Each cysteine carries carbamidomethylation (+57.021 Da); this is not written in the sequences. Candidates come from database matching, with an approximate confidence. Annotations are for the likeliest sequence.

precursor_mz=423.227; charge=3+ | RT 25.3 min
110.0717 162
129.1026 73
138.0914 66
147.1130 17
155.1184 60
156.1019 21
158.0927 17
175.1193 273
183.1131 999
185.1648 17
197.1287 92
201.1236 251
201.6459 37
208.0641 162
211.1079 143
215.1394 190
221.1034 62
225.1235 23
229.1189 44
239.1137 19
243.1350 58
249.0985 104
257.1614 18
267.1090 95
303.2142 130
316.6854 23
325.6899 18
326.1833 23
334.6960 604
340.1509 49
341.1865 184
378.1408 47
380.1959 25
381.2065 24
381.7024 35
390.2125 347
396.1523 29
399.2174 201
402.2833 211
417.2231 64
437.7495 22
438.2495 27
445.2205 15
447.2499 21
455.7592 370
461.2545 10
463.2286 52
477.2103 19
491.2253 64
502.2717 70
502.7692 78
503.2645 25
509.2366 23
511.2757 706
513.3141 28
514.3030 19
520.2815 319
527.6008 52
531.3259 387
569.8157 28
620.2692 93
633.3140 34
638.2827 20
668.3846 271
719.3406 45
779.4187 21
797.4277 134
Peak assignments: 511.2757 y8-H2O 2+ | 334.6960 y5 2+ | 531.3259 y4 | 455.7592 y7 2+ | 390.2125 y6-H2O 2+ | 520.2815 y8 2+ | 175.1193 y1 | 668.3846 y5 | 201.1236 a2 | 402.2833 y3 | 399.2174 y6 2+ | 215.1394 internal EL-CO | 110.0717 H immonium | 211.1079 b2-H2O | 797.4277 y6 | 303.2142 y2 | 249.0985 internal EH-H2O | 267.1090 internal EH | 417.2231 parent-H2O 3+ | 243.1350 internal EL | 340.1509 b3-H2O | 378.1408 internal EHE-H2O | 719.3406 b6-H2O | 229.1189 b2 | 201.6459 y3 2+ | 396.1523 internal EHE | 569.8157 y9 2+ | 513.3141 y4-H2O | 380.1959 internal LEH | 326.1833 y5-NH3 2+ | 225.1235 internal EL-H2O | 509.2366 internal ELEH | 779.4187 y6-H2O | 447.2499 y7-NH3 2+ | 239.1137 internal EH-CO | 514.3030 y4-NH3 | 325.6899 y5-H2O 2+ | 257.1614 y4-H2O 2+ | 158.0927 y1-NH3
Match: EVELEHEVKR
Conf.: confident, 99%
Mods: none; Molecular formula: C54H90N16O19; Explained intensity: 70%; Backbone bonds with an ion: 9 of 9; From protein: Rab11 family-interacting protein 4 (RAB11FIP4, Q86YS3); Residues the ladder does not order: none

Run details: The analysed material came from Homo sapiens. The digesting enzyme was trypsin. Precursors were fragmented using HCD.